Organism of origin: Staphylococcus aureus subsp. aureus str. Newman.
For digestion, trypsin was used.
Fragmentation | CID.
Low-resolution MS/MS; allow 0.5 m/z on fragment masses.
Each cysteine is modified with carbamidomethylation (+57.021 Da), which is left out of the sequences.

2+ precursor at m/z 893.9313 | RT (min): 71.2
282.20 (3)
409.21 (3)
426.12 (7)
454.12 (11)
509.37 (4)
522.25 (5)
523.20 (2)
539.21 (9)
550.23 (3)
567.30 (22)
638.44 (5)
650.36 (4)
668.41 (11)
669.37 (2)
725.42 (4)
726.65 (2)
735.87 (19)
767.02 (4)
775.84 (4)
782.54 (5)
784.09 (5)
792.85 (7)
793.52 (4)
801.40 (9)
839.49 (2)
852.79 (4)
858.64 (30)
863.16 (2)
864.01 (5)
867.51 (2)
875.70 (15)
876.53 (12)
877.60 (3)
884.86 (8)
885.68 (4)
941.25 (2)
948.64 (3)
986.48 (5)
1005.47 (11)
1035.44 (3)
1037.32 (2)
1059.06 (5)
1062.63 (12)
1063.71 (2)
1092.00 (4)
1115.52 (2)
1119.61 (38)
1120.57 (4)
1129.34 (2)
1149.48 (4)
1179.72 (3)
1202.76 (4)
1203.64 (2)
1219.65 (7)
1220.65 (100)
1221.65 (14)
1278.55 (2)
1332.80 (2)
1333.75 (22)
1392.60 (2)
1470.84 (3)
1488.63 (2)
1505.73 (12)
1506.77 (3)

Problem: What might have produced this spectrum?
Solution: AMNHITGGGFYENIPR[+10.0083] (near certain, 99%)

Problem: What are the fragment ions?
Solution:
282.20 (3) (y2)
409.21 (3) (none)
426.12 (7) (none)
454.12 (11) (b4)
509.37 (4) (y4)
522.25 (5) (none)
523.20 (2) (none)
539.21 (9) (a5)
550.23 (3) (b5-NH3)
567.30 (22) (b5)
638.44 (5) (y5)
650.36 (4) (b6-H2O)
668.41 (11) (b6)
669.37 (2) (b6 13C)
725.42 (4) (b7)
726.65 (2) (none)
735.87 (19) (y13(2+))
767.02 (4) (none)
775.84 (4) (none)
782.54 (5) (b8)
784.09 (5) (none)
792.85 (7) (none)
793.52 (4) (none)
801.40 (9) (y6)
839.49 (2) (b9)
852.79 (4) (none)
858.64 (30) (y15(2+))
863.16 (2) (none)
864.01 (5) (none)
867.51 (2) (none)
875.70 (15) (none)
876.53 (12) (none)
877.60 (3) (none)
884.86 (8) (parent-H2O(2+))
885.68 (4) (none)
941.25 (2) (none)
948.64 (3) (y7)
986.48 (5) (b10)
1005.47 (11) (y8)
1035.44 (3) (none)
1037.32 (2) (none)
1059.06 (5) (none)
1062.63 (12) (y9)
1063.71 (2) (y9 13C)
1092.00 (4) (none)
1115.52 (2) (none)
1119.61 (38) (y10)
1120.57 (4) (y10 13C)
1129.34 (2) (none)
1149.48 (4) (b11)
1179.72 (3) (none)
1202.76 (4) (y11-H2O)
1203.64 (2) (none)
1219.65 (7) (none)
1220.65 (100) (y11)
1221.65 (14) (y11 13C)
1278.55 (2) (b12)
1332.80 (2) (none)
1333.75 (22) (y12)
1392.60 (2) (b13)
1470.84 (3) (y13)
1488.63 (2) (b14-NH3)
1505.73 (12) (b14)
1506.77 (3) (b14 13C)